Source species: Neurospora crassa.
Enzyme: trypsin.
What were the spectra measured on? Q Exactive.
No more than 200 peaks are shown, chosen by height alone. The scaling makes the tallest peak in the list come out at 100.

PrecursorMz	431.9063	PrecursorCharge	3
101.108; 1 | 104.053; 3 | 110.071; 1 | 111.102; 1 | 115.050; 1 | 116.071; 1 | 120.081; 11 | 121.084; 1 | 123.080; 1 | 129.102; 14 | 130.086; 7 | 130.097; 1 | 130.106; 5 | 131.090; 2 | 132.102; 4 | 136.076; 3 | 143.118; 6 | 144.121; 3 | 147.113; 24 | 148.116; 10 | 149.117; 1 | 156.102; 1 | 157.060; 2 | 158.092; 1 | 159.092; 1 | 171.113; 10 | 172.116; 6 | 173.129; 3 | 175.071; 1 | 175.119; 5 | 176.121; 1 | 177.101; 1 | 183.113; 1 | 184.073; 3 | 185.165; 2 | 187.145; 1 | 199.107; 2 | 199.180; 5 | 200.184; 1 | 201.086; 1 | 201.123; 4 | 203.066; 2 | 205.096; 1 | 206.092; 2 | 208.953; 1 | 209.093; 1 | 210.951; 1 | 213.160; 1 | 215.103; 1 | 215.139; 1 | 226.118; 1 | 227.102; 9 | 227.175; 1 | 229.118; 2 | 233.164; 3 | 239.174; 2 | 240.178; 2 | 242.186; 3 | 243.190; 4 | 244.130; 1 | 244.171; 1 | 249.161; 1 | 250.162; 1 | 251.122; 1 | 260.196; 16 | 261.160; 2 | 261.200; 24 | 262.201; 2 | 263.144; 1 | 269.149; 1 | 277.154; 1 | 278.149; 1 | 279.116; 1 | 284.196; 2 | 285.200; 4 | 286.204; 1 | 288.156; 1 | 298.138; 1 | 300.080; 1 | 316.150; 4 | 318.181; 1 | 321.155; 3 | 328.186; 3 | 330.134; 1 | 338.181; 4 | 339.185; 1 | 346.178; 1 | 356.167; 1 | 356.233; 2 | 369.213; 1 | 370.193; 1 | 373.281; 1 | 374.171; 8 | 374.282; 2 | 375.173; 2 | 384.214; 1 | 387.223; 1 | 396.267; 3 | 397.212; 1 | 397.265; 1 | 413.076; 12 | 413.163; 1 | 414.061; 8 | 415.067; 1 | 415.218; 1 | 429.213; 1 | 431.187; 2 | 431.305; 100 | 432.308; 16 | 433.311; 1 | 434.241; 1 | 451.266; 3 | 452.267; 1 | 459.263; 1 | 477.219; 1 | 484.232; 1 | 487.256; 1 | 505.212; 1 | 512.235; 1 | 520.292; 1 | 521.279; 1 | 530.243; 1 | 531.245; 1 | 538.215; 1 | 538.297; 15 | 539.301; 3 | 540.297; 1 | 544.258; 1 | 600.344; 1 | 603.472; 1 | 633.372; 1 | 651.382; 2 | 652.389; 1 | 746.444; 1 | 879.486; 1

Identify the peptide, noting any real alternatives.
SDLVDLLSLYR (confident, 99%)

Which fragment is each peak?
| m/z | ion |
|---|---|
| 136.08 | imm(Y) |
| 158.09 | y1-NH3 |
| 175.07 | a2 |
| 175.12 | y1 |
| 176.12 | y1 isotope |
| 203.07 | b2 |
| 288.16 | a3 |
| 298.14 | b3-H2O |
| 316.15 | b3 |
| 321.16 | y2-NH3 |
| 338.18 | y2 |
| 339.19 | y2 isotope |
| 387.22 | a4 |
| 397.21 | b4-H2O |
| 415.22 | b4 |
| 434.24 | y3-NH3 |
| 451.27 | y3 |
| 452.27 | y3 isotope |
| 512.24 | b5-H2O |
| 520.29 | y4-H2O |
| 530.24 | b5 |
| 531.25 | b5 isotope |
| 538.30 | y4 |
| 539.30 | y4 isotope |
| 633.37 | y5-H2O |
| 651.38 | y5 |
| 652.39 | y5 isotope |
| 879.49 | y7 |

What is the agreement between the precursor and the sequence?
Theoretical m/z = 431.9065, thus error = -0.4 ppm.

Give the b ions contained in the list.
b2, b3, b4 and b5.

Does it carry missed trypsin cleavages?
Missed sites: 0.